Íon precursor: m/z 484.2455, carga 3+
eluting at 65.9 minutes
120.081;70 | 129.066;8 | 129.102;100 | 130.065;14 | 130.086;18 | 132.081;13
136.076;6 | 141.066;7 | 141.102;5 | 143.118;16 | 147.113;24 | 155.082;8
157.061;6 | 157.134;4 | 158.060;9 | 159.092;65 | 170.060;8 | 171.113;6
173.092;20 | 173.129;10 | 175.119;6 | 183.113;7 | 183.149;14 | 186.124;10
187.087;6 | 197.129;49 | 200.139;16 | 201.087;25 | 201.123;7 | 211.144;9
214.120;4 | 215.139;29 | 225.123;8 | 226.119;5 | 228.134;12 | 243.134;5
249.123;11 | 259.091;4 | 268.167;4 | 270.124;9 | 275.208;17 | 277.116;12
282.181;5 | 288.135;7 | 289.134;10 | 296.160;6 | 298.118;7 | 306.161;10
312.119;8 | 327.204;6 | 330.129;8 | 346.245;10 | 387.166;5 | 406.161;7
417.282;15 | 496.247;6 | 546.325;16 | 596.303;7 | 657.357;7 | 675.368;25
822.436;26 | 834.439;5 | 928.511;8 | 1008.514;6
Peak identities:
mz,ion
147.113,y1 +K
275.208,y2 +K
346.245,y3 +A
417.282,y4 +A
546.325,y5 +E
675.368,y6 +E
822.436,y7 +F
1008.514,y8 +W
243.134,b2 +EL
129.102,y1-H2O
130.086,y1-NH3
657.357,y6-H2O
496.247,y8-NH3++
225.123,b2-H2O
296.160,b3-H2O
215.139,a2
312.119,internal EEA-H2O
330.129,internal EEA
387.166,internal AEW
406.161,internal FEE
120.081,imm. F
159.092,imm. W
Best hit: ELAEWFEEAAKK - 99%
Modified residues: none; Intensity explained: 54%; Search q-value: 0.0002; Protein match: Aspartyl/glutamyl-tRNA(Asn/Gln) amidotransferase subunit B (gatB, P61348); Taxon: Treponema denticola; Precursor neutral mass: 1449.715 Da; Order not fixed by the main ion series: E1-L2, A3-E4

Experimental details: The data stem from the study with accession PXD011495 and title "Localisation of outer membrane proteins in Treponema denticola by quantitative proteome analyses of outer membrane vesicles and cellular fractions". The origin of the sample is Treponema denticola ATCC 35405. Conditions of this sample: strain: ATCC 35405. Peptides were produced with trypsin as the protease. The spectra were recorded on Q Exactive.